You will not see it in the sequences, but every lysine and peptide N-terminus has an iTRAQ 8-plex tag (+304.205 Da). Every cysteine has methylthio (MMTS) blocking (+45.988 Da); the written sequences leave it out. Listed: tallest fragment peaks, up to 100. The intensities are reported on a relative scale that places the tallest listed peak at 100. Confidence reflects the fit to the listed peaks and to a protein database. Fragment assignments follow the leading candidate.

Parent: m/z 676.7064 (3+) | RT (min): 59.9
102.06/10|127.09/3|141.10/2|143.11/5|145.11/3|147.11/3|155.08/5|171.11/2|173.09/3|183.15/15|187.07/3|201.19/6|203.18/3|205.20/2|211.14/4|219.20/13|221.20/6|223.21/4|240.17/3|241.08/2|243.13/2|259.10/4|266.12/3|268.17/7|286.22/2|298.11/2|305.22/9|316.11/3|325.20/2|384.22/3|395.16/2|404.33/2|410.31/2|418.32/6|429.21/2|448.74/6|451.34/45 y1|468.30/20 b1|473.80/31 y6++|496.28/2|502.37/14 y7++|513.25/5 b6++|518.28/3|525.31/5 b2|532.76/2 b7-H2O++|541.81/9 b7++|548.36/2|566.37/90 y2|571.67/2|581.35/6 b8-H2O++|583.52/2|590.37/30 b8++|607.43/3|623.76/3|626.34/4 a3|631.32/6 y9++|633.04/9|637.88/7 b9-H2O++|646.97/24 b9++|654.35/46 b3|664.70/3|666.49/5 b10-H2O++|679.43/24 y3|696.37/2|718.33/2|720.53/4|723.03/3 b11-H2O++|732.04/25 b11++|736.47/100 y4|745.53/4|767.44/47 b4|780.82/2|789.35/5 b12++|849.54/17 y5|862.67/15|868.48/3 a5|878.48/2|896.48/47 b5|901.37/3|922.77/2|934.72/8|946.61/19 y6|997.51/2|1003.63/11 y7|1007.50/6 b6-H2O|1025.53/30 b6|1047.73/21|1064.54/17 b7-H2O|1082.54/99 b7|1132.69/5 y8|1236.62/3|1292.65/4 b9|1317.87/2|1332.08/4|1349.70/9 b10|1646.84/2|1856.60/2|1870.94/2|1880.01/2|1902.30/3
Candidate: YGEIEEGPLGLDK
Chance of being right: 0.99
Modifications: only the fixed ones
Theoretical neutral mass: 2027.1036 Da
Precursor neutral mass: 2027.097 Da

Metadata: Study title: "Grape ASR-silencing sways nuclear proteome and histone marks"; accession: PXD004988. Sample from Vitis vinifera. Recorded for this sample: strain: 41B embryogenic cell line; material: nuclei of embryogenic suspension cells; medium: half-strength MS medium with glycerol, maltose and naphthoxyacetic acid; extract: NaCl fraction (nucleosolic proteins); itraq mix: wild type (4 channels) and VvMSA-RNAi (4 channels). The peptides come from proteins digested with trypsin. The spectra were recorded on LTQ Orbitrap Velos. Fragment tolerance: 0.5 m/z.